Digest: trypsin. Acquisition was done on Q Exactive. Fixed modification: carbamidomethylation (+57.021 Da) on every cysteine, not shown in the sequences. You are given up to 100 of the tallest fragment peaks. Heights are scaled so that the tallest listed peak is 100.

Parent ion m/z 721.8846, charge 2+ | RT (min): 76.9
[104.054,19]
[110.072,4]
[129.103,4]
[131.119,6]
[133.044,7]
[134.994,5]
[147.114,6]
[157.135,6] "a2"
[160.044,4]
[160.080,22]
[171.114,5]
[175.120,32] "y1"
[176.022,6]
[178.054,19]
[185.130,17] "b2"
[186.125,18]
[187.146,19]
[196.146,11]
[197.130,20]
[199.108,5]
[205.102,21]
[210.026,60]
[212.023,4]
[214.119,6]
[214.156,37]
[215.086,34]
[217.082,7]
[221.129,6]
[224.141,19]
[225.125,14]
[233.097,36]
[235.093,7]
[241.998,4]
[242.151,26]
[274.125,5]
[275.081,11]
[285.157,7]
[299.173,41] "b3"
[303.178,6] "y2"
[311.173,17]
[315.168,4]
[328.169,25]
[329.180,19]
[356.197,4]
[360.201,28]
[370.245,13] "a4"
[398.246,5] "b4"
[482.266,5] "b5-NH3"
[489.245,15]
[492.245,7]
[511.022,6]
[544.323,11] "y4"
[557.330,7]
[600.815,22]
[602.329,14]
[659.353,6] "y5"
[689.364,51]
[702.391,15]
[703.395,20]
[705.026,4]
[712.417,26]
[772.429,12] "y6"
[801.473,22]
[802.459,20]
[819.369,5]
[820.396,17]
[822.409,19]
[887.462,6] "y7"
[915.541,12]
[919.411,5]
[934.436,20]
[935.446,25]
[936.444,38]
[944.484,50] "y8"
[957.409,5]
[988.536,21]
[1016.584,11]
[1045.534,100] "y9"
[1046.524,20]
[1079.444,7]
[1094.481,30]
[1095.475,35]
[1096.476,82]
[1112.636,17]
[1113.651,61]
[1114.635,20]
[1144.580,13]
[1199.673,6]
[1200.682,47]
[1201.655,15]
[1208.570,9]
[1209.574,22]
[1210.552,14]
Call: LANVTGDIDLQQR (confident, 99%)
Modifications: none
Chemical formula: C60H103N19O22
Monoisotopic mass: 1441.7525 Da
Cleavages seen: 10 of 12
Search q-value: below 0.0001
Precursor neutral mass: 1441.755 Da
Residues whose order the peaks leave open: L1-A2, L10-Q11
Looks chimeric with: MTICNMSIEGGAR, 2+, precursor 720.33. Ions: b2 at 233.097, y4 at 360.201, y5 at 489.245, y6 at 602.329, y7 at 689.364, y10 at 1094.481